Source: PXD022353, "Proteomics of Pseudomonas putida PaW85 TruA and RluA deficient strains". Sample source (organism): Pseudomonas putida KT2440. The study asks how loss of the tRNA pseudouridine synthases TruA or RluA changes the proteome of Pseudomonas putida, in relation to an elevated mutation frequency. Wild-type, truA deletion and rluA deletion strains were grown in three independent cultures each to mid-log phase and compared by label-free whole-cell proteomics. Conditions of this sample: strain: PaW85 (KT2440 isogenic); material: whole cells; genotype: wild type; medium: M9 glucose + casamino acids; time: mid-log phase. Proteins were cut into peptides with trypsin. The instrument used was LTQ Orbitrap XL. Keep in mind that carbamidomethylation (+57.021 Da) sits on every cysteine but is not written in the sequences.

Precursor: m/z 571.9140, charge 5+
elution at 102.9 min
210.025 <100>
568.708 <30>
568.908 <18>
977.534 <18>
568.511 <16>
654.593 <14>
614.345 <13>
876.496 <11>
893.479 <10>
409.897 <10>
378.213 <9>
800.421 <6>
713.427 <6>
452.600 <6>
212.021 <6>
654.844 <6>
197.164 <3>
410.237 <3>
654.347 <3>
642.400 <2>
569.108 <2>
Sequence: KIYVGHGITTSVEDKHITYALRPEK, 90%
PTMs: none
Theoretical neutral mass: 2854.5341 Da
Precursor error: -0.2 ppm
Share of listed intensity explained: 54%
Bond coverage: 9 of 24
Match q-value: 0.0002
Source protein: Spermidine/putrescine import ATP-binding protein PotA (spuF, Q88CK1)
Protein's organism: Pseudomonas putida
Measured neutral mass: 2854.534 Da
Labelled peaks:
b7^2+	378.213
y10^3+	409.897
y11^3+	452.600
p-17^5+	568.511
p-17^5+ isotope	568.708
p-17^5+ 2nd isotope	568.908
p-17^5+ 3rd isotope	569.108
y10^2+	614.345
y5	642.400
y6	713.427
y13^2+	800.421
y7	876.496
y15^2+	893.479
y8	977.534